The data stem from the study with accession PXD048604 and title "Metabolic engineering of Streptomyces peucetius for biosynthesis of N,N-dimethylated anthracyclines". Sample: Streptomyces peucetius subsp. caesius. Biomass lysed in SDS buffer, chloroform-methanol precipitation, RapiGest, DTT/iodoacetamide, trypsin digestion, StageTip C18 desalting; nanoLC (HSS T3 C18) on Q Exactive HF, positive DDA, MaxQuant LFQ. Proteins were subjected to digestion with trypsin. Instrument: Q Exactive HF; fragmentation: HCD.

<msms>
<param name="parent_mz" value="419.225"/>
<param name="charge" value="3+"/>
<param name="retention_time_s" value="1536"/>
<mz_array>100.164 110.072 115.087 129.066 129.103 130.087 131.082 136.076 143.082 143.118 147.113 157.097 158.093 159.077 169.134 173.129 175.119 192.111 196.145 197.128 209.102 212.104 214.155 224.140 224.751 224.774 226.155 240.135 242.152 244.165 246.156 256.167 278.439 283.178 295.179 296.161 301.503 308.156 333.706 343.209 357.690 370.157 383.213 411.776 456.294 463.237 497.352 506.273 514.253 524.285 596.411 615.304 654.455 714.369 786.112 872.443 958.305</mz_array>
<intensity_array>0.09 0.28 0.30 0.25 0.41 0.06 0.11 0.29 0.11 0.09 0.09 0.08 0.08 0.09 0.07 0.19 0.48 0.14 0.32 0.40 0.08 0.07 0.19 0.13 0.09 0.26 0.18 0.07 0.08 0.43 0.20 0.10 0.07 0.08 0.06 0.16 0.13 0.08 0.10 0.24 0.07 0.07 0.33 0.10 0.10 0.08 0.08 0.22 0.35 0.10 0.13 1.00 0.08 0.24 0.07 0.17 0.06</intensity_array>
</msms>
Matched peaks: imm H 110.07; internal AA-CO 115.09; internal AG 129.07; internal GT-CO 131.08; internal AA 143.08; y1-NH3 158.09; internal GT 159.08; y1 175.12; y3++ 192.11; internal HA 209.10; a2 214.16; b2-H2O 224.14; b2 242.15; y2 246.16; internal IAA 256.17; b3-H2O 295.18; b3-NH3 296.16; y5++ 308.16; y6++ 357.69; internal TMH 370.16; y3 383.21; y9-H2O++ 463.24; y4 514.25; b6-H2O 524.29; y5 615.30; y6 714.37; y8 872.44
Rank 1: QIAAGTVTMHAR, 0.99
Modified residues: none
Molecular formula: C52H90N18O16S
Matched intensity: 53%
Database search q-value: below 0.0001
Protein match: Fumarate reductase/succinate dehydrogenase flavoprotein subunit (OGH68_33750, A0ABY6IG16)
Protein positions: 187-198
Order not shown by the fragments: Q1-I2, G5-T6